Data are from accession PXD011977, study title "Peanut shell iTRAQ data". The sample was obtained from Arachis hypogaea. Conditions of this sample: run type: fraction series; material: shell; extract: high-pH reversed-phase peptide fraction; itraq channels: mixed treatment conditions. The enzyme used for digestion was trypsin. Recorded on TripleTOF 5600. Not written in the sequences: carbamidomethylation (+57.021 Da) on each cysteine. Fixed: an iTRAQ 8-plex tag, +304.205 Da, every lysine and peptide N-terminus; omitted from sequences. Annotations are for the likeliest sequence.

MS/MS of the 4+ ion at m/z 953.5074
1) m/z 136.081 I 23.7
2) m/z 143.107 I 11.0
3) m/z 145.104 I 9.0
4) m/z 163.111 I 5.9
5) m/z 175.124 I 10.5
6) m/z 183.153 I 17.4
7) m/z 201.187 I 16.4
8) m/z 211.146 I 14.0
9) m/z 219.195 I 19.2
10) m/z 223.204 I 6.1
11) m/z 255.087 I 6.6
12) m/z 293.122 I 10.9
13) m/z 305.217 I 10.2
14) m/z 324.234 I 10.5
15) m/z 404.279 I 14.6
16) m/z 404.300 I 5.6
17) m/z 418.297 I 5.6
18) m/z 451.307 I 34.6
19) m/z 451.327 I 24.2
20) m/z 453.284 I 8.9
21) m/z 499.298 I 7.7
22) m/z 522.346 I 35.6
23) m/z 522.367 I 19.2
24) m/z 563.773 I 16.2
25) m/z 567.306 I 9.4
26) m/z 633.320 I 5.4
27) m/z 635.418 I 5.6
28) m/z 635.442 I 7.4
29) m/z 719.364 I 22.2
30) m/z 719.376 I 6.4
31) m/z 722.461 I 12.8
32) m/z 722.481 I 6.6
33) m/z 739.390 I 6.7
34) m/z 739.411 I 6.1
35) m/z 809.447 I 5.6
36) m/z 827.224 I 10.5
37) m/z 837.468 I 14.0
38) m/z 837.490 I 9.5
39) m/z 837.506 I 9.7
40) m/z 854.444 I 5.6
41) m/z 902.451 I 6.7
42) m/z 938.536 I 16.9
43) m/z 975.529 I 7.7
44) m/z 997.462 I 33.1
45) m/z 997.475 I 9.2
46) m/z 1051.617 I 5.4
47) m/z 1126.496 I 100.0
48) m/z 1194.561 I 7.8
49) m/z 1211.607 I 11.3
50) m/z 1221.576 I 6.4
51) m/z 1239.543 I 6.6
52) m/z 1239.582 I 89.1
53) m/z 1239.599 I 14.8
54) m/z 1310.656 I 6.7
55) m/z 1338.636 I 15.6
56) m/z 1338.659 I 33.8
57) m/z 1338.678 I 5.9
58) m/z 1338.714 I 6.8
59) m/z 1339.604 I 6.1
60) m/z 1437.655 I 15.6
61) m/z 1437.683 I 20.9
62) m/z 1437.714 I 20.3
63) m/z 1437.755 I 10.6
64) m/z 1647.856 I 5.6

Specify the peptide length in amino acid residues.
Residues: 28.

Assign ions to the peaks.
451.307 -> y1, 499.298 -> b2, 522.346 -> y2, 567.306 -> internal-PIIEN, 635.442 -> y3, 719.364 -> b10²⁺, 719.376 -> b4, 722.481 -> y4, 837.506 -> y5, 938.536 -> y6, 997.462 -> b6, 1051.617 -> y7, 1126.496 -> b7, 1221.576 -> b8-H2O, 1239.599 -> b8, 1310.656 -> a9, 1338.659 -> b9, 1437.714 -> b10, 1647.856 -> b12

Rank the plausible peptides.
GHGYYDELVVPIIENTAYEYELTDSLAK
Estimated confidence: near certain, 99%

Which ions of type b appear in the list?
b2, b4, b6, b7, b8, b9, b10 and b12.

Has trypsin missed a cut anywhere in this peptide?
None present.

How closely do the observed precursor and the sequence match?
The error is +13.2 ppm, given a calculated m/z of 953.4948.

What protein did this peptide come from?
Probable bifunctional methylthioribulose-1-phosphate dehydratase/enolase-phosphatase E1 (Ahy_B08g092587, A0A444Y4A9), residues 163 to 190; number of other genes with the same peptide: 1.